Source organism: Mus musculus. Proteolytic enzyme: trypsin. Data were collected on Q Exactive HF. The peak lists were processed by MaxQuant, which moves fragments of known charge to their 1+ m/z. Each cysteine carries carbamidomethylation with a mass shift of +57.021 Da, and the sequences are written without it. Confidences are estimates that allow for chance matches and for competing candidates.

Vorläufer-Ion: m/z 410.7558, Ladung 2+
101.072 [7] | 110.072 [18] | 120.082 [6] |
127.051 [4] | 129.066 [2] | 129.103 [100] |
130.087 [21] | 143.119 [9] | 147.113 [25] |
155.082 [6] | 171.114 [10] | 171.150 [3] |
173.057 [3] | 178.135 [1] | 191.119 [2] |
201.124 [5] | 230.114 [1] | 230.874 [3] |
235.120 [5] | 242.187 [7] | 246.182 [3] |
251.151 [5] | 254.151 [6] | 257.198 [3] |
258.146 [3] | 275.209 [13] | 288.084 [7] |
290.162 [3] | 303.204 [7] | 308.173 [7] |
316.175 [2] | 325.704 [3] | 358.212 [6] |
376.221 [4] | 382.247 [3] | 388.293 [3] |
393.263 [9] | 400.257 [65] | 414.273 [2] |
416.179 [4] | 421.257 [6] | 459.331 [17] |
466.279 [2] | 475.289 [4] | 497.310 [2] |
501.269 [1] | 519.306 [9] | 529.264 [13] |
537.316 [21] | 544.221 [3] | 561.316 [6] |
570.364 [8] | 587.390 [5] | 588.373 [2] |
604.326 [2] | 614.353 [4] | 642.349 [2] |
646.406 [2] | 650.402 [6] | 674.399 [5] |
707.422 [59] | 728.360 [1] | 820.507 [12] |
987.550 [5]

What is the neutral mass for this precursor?
With 1.00728 as the proton mass, (m/z − 1.00728) × 2 = 819.497 Da.

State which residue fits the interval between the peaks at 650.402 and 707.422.
Observed 57.020, residue mass 57.021, matched to glycine (G).

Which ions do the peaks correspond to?
110.072 = immonium H; 129.103 = y1-H2O+; 130.087 = y1-NH3+; 143.119 = a2+; 147.113 = y1+; 155.082 = int. PG; 171.114 = b2+; 235.120 = int. HP; 246.182 = y2+; 251.151 = int. LH; 254.151 = int. PGV; 303.204 = y3+; 308.173 = int. GLH; 325.704 = y6++; 382.247 = y4-H2O+; 393.263 = a4+; 400.257 = y4+; 421.257 = b4+; 537.316 = y5+; 646.406 = a7+; 650.402 = y6+; 674.399 = b7+; 707.422 = y7+; 820.507 = prec+

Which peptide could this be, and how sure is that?
1) LGLHPGVK - firm